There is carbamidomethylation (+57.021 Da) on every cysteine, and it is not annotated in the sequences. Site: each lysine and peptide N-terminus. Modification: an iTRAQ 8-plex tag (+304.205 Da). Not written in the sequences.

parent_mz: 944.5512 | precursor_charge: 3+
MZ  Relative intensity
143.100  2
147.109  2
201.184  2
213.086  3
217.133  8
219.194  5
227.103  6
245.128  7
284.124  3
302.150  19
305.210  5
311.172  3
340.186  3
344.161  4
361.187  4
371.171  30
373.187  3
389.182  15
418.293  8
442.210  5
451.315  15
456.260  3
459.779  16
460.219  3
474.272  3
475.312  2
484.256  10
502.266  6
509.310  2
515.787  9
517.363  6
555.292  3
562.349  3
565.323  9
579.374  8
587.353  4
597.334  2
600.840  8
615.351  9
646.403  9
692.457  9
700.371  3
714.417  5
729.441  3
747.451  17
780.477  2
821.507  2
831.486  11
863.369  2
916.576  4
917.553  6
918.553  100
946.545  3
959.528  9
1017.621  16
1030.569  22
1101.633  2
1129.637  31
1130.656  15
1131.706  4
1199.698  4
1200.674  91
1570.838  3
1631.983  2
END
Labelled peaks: [(213.086, "internal PD"), (217.133, "internal PF-CO"), (227.103, "internal PE"), (245.128, "internal PF"), (284.124, "internal PDA"), (302.150, "internal PFG"), (305.210, "intact tag"), (340.186, "internal PEL"), (373.187, "internal APFG"), (389.182, "internal PFGS"), (418.293, "b1"), (451.315, "y1"), (459.779, "y5^2"), (502.266, "internal PFGSL"), (509.310, "y6^2"), (517.363, "b2"), (562.349, "y2-NH3"), (579.374, "y2"), (615.351, "internal PFGSLL"), (646.403, "b3"), (692.457, "y3"), (729.441, "b4-H2O"), (747.451, "b4"), (821.507, "y4"), (918.553, "y5"), (959.528, "b6"), (1017.621, "y6"), (1030.569, "b7"), (1101.633, "a8"), (1129.637, "b8"), (1200.674, "b9"), (1570.838, "b13-H2O")]
Putative peptide: LVETPDAVAPFGSLLVPELQK
Match confidence: 0.99
Modified residues: only the fixed ones
Chemical formula: C117[13C]14H215N29[15N]2O37
Share of listed intensity explained: 72%
Cleavages seen: 14 of 20
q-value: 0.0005
Source protein: TOG domain-containing protein (PHATRDRAFT_44942, B7FW69)
Protein positions: 415-435
Order taken from the database: P5-D6, P10-L15

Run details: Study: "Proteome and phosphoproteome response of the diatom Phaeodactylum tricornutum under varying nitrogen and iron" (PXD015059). Species: Phaeodactylum tricornutum. Sample details: material: cells. Proteolytic enzyme: trypsin. Measurements were performed with LTQ Orbitrap Velos as the instrument.